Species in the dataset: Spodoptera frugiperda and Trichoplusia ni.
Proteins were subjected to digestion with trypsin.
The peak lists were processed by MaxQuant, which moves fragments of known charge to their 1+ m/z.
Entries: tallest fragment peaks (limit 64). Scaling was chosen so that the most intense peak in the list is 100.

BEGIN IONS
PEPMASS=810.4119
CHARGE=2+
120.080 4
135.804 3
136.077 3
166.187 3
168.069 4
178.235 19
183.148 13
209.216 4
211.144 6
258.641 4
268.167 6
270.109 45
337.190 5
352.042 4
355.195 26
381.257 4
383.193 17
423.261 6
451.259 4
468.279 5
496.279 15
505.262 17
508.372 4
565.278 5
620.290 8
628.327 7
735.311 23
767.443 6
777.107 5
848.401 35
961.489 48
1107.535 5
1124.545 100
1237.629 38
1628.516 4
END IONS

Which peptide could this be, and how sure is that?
{"DGPLLYLLDDTQEK": "99%"}

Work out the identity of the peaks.
y4 505.262; y5 620.290; y6 735.311; y7 848.401; y8 961.489; y9 1124.545; y10 1237.629; b3 270.109; b4 383.193; b5 496.279; y9-NH3 1107.535; a5 468.279; internal PL-CO 183.148; internal PL 211.144; internal GPL 268.167; Y immonium 136.077